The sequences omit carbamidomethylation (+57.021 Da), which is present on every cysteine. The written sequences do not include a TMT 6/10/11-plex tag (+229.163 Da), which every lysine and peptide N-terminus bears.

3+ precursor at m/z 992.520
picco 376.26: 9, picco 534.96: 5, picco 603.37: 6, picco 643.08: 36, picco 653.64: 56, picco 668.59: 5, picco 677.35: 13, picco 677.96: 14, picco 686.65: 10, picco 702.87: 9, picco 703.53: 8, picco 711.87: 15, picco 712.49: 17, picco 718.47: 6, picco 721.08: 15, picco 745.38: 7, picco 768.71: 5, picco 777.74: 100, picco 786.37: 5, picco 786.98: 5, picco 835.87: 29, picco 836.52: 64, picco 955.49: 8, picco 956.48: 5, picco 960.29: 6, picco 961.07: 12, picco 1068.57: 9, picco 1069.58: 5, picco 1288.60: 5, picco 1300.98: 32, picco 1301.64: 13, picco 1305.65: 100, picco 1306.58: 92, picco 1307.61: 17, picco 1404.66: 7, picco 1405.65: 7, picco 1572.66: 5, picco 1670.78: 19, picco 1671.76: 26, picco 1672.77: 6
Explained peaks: {"y1": 376.26, "y3": 603.37, "y4": 718.47, "y10": 1305.65, "y10^2": 653.64, "y11": 1404.66, "y11^2": 702.87, "b5": 745.38, "b7": 955.49, "b8": 1068.57, "b8^2": 534.96, "b10^2": 643.08, "b13^2": 786.37, "b14": 1670.78, "b14^2": 835.87, "b23^2": 1300.98, "y10-NH3": 1288.60, "b12-H2O^2": 721.08, "b13-H2O^2": 777.74, "b7 M+1": 956.48, "b8 M+1": 1069.58, "y10 M+1": 1306.58, "y11 M+1": 1405.65}
What it could be: {"AQNSDPILDTSSLVPGCSSVDNIK": 0.90}
PTMs: only the fixed ones | Molecular formula: C120[13C]8H213N31[15N]2O45S | Monoisotopic mass: 2974.5323 Da | Intensity explained: 70% | Bonds covered: 9 of 23 | Protein match: DNA-directed RNA polymerase II subunit GRINL1A (POLR2M, P0CAP2) | Organism: Homo sapiens

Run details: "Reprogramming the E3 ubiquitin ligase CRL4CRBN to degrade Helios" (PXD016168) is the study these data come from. Sample: Homo sapiens. The sample: run type: fraction series; strain: Jurkat; material: cells; health: T-cell acute lymphoblastic leukemia cell line; time: 4 hours; tmt channels: vehicle (DMSO) x3, ALV1 1 µM, ALV2 1 µM; fraction: 6. For digestion, trypsin was used. Fragmentation was carried out by CID, with Orbitrap Fusion Lumos as the instrument. Expect fragment mass errors of up to 0.5 m/z.